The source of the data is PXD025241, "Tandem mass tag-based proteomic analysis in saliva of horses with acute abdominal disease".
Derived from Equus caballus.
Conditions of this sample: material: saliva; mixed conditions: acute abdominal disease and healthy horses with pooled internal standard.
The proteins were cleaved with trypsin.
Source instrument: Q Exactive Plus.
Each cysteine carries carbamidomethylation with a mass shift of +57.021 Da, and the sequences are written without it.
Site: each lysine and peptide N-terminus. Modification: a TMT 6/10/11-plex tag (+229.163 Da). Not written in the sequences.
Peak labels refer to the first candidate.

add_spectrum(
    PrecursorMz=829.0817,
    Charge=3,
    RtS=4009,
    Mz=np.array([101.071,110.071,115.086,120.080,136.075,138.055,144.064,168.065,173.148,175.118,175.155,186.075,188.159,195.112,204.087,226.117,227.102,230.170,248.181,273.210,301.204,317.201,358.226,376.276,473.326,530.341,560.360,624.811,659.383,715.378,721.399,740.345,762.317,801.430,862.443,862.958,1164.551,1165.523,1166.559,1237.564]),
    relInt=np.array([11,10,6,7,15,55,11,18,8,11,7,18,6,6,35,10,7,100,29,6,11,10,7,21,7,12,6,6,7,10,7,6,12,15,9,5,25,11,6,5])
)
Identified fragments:
m/z 376.276: y1 +K
m/z 473.326: y2 +P
m/z 530.341: y3 +G
m/z 659.383: y4 +E
m/z 1166.559: y8
m/z 862.443: y11++ +KEA
m/z 762.317: b5
m/z 624.811: b7++ +KE
m/z 740.345: b9++ +AC
m/z 120.080: imm. F
Peptide matches:
- CGAEDKEACFAEEGPK (very high, 99%)
Mods: only the fixed ones
Formula: C97[13C]12H172N23[15N]3O35S2
Precursor mass error: -0.0 ppm
Share of listed intensity explained: 16%
Bond coverage: 8 of 15
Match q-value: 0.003
From protein: Albumin (ALB, A0A3Q2I2E9)
Taxon: Equus caballus
Measured neutral mass: 2484.223 Da
Order not shown by the fragments: C1-D5, K6-E7, F10-E12